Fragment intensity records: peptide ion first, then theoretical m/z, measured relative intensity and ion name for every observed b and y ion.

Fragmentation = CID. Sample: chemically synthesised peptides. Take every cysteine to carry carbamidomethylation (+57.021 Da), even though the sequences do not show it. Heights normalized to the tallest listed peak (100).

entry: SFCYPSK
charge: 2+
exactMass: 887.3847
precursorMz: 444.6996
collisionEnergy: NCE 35
peakList:
- [234.145, 1, "y2"]
- [235.108, 23, "b2"]
- [327.649, 6, "y5^2+"]
- [331.198, 10, "y3"]
- [395.138, 9, "b3"]
- [401.184, 4, "y6^2+"]
- [494.261, 21, "y4"]
- [558.202, 3, "b4"]
- [654.292, 100, "y5"]
- [655.254, 36, "b5"]
- [742.286, 1, "b6"]

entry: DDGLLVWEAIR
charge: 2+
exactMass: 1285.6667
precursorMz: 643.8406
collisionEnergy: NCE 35
peakList:
- [231.061, 4, "b2"]
- [288.203, 30, "y2"]
- [337.685, 2, "y5^2+"]
- [359.240, 11, "y3"]
- [401.167, 26, "b4"]
- [488.283, 23, "y4"]
- [514.251, 42, "b5"]
- [528.814, 4, "y9^2+"]
- [613.319, 64, "b6"]
- [674.362, 100, "y5"]
- [773.430, 82, "y6"]
- [799.398, 14, "b7"]
- [886.515, 72, "y7"]
- [928.441, 9, "b8"]
- [999.599, 22, "y8"]
- [1056.620, 3, "y9"]
- [1112.562, 17, "b10"]

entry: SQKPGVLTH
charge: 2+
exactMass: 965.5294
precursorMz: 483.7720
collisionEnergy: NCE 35
peakList:
- [156.077, 41, "y1"]
- [216.098, 27, "b2"]
- [235.142, 7, "y4^2+"]
- [257.124, 6, "y2"]
- [344.193, 6, "b3"]
- [370.208, 8, "y3"]
- [376.227, 16, "y7^2+"]
- [406.237, 4, "b8^2+"]
- [440.256, 3, "y8^2+"]
- [441.246, 2, "b4"]
- [469.277, 5, "y4"]
- [526.298, 3, "y5"]
- [597.336, 7, "b6"]
- [623.351, 100, "y6"]
- [710.420, 7, "b7"]
- [751.446, 29, "y7"]
- [811.467, 97, "b8"]

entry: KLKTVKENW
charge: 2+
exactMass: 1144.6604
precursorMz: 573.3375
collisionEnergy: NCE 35
peakList:
- [205.097, 12, "y1"]
- [242.186, 26, "b2"]
- [285.702, 1, "b5^2+"]
- [319.140, 19, "y2"]
- [349.750, 2, "b6^2+"]
- [370.281, 33, "b3"]
- [388.701, 1, "y6^2+"]
- [414.271, 8, "b7^2+"]
- [448.183, 8, "y3"]
- [452.748, 24, "y7^2+"]
- [471.329, 68, "b4"]
- [509.290, 33, "y8^2+"]
- [576.278, 2, "y4"]
- [675.346, 32, "y5"]
- [698.492, 30, "b6"]
- [776.394, 85, "y6"]
- [827.535, 31, "b7"]
- [904.489, 100, "y7"]
- [941.578, 13, "b8"]
- [1017.573, 57, "y8"]

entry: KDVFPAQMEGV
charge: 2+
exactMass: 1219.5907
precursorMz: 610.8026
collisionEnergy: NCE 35
peakList:
- [175.108, 2, "y2"]
- [244.129, 6, "b2"]
- [304.150, 3, "y3"]
- [343.198, 9, "b3"]
- [393.711, 2, "b7^2+"]
- [435.191, 13, "y4"]
- [459.231, 2, "b8^2+"]
- [490.266, 89, "b4"]
- [523.752, 9, "b9^2+"]
- [552.263, 35, "b10^2+"]
- [563.249, 7, "y5"]
- [587.319, 7, "b5"]
- [634.286, 3, "y6"]
- [658.356, 9, "b6"]
- [731.339, 100, "y7"]
- [786.414, 24, "b7"]
- [878.408, 17, "y8"]
- [917.455, 16, "b8"]
- [977.476, 2, "y9"]
- [1046.498, 20, "b9"]
- [1092.503, 1, "y10"]
- [1103.519, 5, "b10"]

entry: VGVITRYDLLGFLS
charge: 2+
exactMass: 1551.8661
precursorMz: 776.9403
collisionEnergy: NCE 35
peakList:
- [366.202, 1, "y3"]
- [423.224, 6, "y4"]
- [536.308, 7, "y5"]
- [565.832, 3, "b10^2+"]
- [594.343, 11, "b11^2+"]
- [626.398, 4, "b6"]
- [649.392, 6, "y6"]
- [667.877, 100, "b12^2+"]
- [724.419, 68, "b13^2+"]
- [764.419, 2, "y7"]
- [789.462, 3, "b7"]
- [904.489, 7, "b8"]
- [927.482, 3, "y8"]
- [1017.573, 17, "b9"]
- [1083.583, 2, "y9"]
- [1130.657, 42, "b10"]
- [1184.631, 4, "y10"]
- [1187.678, 13, "b11"]
- [1334.747, 20, "b12"]